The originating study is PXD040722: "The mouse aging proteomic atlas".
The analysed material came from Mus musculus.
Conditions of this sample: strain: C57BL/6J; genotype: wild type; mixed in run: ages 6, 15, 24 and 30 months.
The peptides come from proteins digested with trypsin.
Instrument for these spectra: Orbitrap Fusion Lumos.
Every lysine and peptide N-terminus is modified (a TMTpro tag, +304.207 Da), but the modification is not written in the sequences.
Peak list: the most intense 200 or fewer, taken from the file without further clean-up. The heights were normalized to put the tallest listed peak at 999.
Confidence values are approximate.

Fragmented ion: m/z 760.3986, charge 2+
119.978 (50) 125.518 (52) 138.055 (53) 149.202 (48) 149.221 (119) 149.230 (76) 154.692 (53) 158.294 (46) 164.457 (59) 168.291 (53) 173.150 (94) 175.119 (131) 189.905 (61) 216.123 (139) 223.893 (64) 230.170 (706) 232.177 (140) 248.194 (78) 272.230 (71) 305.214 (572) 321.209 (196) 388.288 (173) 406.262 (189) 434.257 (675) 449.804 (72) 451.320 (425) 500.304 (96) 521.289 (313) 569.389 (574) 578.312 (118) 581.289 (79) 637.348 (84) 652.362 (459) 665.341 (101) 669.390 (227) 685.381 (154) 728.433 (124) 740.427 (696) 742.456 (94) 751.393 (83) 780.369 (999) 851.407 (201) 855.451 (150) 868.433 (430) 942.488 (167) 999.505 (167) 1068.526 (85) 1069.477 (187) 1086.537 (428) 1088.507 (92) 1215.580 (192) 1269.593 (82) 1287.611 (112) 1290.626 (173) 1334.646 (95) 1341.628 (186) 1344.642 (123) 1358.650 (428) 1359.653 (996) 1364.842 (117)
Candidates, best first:
  ESGSDAW(diox)K (confidence 90%)
Modified residues: dioxidation on W7; Chemical formula: C53[13C]14H104N12[15N]4O23; Intensity explained: 49%; Bond coverage: 7 of 7; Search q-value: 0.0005; Source protein: Alpha-aminoadipic semialdehyde dehydrogenase (Aldh7a1, Q9DBF1); Protein positions: 507-514; Species: Mus musculus
Matched peaks:
ion	m/z
cleaved tag	305.214
a1	406.262
b1	434.257
y1	451.320
b2	521.289
b3	578.312
a4	637.348
y2-NH3	652.362
b4	665.341
y2	669.390
y3	740.427
prec-H2O^2	751.393
b5	780.369
b6	851.407
y4	855.451
y5	942.488
y6	999.505
y7-H2O	1068.526
b7	1069.477
y7	1086.537